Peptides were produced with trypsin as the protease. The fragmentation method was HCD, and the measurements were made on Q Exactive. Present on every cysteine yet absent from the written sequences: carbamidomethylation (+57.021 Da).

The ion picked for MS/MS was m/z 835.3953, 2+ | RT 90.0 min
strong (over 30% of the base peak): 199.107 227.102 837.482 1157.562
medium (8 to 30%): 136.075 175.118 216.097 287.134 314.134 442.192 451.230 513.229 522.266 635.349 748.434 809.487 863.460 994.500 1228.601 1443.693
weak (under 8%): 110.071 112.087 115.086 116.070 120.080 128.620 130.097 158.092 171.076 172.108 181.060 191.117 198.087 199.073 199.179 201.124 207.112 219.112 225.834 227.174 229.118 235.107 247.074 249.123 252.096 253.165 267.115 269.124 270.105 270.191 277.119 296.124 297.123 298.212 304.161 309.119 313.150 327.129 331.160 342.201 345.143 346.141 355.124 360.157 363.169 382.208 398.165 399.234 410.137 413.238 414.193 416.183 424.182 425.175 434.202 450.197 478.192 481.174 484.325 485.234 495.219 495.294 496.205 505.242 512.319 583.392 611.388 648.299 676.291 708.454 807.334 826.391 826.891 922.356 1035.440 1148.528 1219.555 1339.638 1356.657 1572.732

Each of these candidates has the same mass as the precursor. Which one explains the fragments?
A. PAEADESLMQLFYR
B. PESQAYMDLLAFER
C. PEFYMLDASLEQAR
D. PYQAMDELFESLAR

B
A count of matched b and y ions gives 2 for A, 23 for B, 4 for C and 2 for D.

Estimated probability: 0.99
Labelled peaks: 227.102 -> b2, 199.107 -> a2, 1157.562 -> y9, 175.118 -> y1, 748.434 -> y6, 994.500 -> y8, 1228.601 -> y10, 1443.693 -> y12, 314.134 -> b3, 863.460 -> y7, 216.097 -> internal SQ, 522.266 -> y4, 287.134 -> y2-NH3, 513.229 -> b5, 136.075 -> immonium Y, 442.192 -> b4, 635.349 -> y5, 451.230 -> y3, 120.080 -> immonium F, 410.137 -> internal YMD, 296.124 -> b3-H2O, 826.891 -> prec-H2O^2 M+1, 1356.657 -> y11, 304.161 -> y2, 676.291 -> b6, 826.391 -> prec-H2O^2, 424.182 -> b4-H2O, 485.234 -> a5, 1572.732 -> y13, 247.074 -> internal MD, 434.202 -> y3-NH3, 207.112 -> internal AY-CO, 158.092 -> y1-NH3, 360.157 -> internal MDL, 922.356 -> b8, 219.112 -> internal AF, 495.219 -> b5-H2O, 235.107 -> internal AY, 342.201 -> internal DLL, 227.174 -> internal LL, 1339.638 -> y11-NH3, 229.118 -> internal DL, 191.117 -> internal AF-CO, 112.087 -> immonium R-NH3, 249.123 -> internal FE-CO, 277.119 -> internal FE, 1148.528 -> b10, 198.087 -> internal SQ-H2O, 648.299 -> a6, 496.205 -> b5-NH3, 481.174 -> internal AYMD, 199.179 -> internal LL-CO, 807.334 -> b7, 201.124 -> internal DL-CO, 505.242 -> y4-NH3, 298.212 -> internal LLA, 1219.555 -> b11, 413.238 -> internal DLLA, 1035.440 -> b9, 450.197 -> internal SQAY